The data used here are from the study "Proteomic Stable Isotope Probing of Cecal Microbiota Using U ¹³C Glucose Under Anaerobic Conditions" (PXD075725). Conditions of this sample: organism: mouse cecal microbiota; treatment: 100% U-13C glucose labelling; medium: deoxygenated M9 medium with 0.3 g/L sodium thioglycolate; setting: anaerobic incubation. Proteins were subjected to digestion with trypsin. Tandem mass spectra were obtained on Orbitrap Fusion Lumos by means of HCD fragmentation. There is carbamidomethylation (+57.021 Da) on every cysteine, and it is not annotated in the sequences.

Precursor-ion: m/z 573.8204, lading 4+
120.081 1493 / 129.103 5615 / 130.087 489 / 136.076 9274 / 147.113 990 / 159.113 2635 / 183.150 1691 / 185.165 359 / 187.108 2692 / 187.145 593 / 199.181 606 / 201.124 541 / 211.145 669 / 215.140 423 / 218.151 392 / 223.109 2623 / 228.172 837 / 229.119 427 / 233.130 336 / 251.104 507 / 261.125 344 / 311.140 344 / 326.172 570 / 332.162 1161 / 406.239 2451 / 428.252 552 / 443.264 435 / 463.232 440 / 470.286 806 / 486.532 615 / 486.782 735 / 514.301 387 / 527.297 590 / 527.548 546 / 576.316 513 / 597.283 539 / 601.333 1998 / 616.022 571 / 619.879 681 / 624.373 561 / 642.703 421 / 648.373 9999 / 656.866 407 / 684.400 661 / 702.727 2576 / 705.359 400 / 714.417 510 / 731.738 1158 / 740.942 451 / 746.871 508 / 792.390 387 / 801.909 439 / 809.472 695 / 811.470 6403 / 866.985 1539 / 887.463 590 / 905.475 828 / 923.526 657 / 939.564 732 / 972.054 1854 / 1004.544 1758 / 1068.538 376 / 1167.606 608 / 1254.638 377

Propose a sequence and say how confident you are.
VSYPIDHIESIVKPISAGPAAK (almost certain)

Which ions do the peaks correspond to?
y1-H2O at 129.103, y1-NH3 at 130.087, Y immonium at 136.076, y1 at 147.113, a2 at 159.113, PI-CO internal at 183.150, b2 at 187.108, y2-NH3 at 201.124, PI internal at 211.145, y2 at 218.151, SY-CO internal at 223.109, VK internal at 228.172, ID internal at 229.119, YP-CO internal at 233.130, SY internal at 251.104, YP internal at 261.125, PID internal at 326.172, b3-H2O at 332.162, y9^2 at 406.239, y5 at 443.264, PIDH internal at 463.232, y10^2 at 470.286, y19^4 at 486.532, y19^4 isotope at 486.782, y6 at 514.301, y20^4 at 527.297, y20^4 isotope at 527.548, PIDHI internal at 576.316, y7 at 601.333, y18^3 at 616.022, y13^2 at 619.879, y19^3 at 648.373, y14^2 at 684.400, y20^3 at 702.727, PIDHIE internal at 705.359, y8 at 714.417, y21^3 at 731.738, y15^2 at 740.942, y16^2 at 809.472, y9 at 811.470, y17^2 at 866.985, y18^2 at 923.526, y10 at 939.564, y19^2 at 972.054, b11 at 1254.638